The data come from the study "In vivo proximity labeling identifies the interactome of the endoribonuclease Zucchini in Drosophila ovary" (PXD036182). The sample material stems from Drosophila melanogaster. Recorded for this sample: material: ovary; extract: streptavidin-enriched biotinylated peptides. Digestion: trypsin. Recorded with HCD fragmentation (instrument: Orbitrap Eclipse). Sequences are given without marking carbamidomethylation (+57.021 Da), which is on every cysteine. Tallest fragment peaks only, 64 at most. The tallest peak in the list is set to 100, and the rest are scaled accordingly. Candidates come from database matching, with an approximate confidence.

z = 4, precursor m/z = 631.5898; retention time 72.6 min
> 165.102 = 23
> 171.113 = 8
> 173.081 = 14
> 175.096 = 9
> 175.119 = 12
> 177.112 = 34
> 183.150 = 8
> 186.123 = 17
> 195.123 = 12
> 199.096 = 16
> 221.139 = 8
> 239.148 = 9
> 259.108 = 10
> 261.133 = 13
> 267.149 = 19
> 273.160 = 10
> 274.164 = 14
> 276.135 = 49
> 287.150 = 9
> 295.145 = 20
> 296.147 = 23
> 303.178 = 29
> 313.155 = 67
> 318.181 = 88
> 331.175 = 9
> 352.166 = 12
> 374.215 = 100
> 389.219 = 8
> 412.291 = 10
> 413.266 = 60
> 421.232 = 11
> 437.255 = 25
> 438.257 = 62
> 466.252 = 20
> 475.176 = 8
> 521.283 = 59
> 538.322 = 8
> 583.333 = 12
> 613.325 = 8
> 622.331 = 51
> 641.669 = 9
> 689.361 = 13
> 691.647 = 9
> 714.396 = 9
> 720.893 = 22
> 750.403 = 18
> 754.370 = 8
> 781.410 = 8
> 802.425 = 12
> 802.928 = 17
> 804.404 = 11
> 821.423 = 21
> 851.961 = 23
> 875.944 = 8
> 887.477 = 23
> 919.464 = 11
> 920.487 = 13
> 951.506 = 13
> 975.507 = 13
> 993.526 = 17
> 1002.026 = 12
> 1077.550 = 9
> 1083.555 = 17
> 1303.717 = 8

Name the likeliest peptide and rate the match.
FQLGKLSSESLLHYVAQTFAAGR
Certainty: 0.99
Lower-ranked matches: none found

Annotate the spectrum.
171.113 [LG internal] | 175.119 [y1] | 186.123 [GK internal] | 259.108 [b2-NH3] | 276.135 [b2] | 303.178 [y3] | 374.215 [y4] | 389.219 [b3] | 412.291 [LGKL internal] | 521.283 [y5] | 622.331 [y6] | 720.893 [b13 2+] | 802.425 [b14 2+] | 802.928 [b14 2+ M+1] | 804.404 [y8-NH3] | 821.423 [y8] | 851.961 [b15 2+] | 887.477 [b16 2+] | 920.487 [y9] | 951.506 [b17 2+] | 975.507 [y18 2+] | 993.526 [b18-NH3 2+] | 1002.026 [b18 2+] | 1077.550 [b10] | 1083.555 [y10] | 1303.717 [b12]

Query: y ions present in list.
y1, y3, y4, y5, y6, y8, y9, y10 and y18.

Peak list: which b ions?
b2, b3, b10, b12, b13, b14, b15, b16, b17 and b18.

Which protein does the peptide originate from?
AT02348p (UQCR-C2, Q9VV75), residues 186 to 208.